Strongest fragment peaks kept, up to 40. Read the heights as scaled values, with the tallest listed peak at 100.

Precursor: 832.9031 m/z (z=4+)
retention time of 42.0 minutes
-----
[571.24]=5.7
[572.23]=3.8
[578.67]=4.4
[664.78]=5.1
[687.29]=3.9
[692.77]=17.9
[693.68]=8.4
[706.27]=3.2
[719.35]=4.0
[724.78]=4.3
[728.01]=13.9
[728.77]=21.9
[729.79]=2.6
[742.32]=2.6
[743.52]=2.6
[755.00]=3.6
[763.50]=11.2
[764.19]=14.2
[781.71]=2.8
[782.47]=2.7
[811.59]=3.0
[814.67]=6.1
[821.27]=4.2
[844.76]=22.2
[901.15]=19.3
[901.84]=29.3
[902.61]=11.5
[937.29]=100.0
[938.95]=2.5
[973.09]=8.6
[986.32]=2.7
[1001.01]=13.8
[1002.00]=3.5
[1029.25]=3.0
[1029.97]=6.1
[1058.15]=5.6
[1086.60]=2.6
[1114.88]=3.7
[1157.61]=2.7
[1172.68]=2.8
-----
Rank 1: [+229.1629]-AAGAAGGGGGEGGGGGGGAAN[+0.9840]PAGGDSAVAGDEERK[+229.1629] (confidence 0.35); or [+229.1629]-AAGAAGGGGGEGGGGGGGAANPAGGDSAVAGDEERK[+229.1629] isolated at M+1 (confidence 0.10); or other (confidence 0.55)
The extra dalton could be deamidation or an isotope peak.
Peak labels, taking the likeliest candidate:
y(17)²⁺	937.29
y(18)²⁺ +A	973.09
y(20)²⁺ +GG	1029.97
y(25)²⁺	1172.68
y(30)³⁺	901.15
b(5)	571.24
b(8) +GGG	742.32
b(18)²⁺	692.77
b(19)²⁺ +A	728.77
b(20)²⁺ +A	764.19

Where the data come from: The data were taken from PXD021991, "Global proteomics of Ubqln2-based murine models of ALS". Organisms in this study: Homo sapiens and Mus musculus. Sample conditions: material: hippocampus; tmt channels: Ubqln2 knockout and wild type littermates mixed; method: TMT10-plex SPS-MS3, Orbitrap Fusion; fraction: 5. The digest was prepared with trypsin. Fragmentation type: CID. Expect fragment mass errors of up to 0.5 m/z.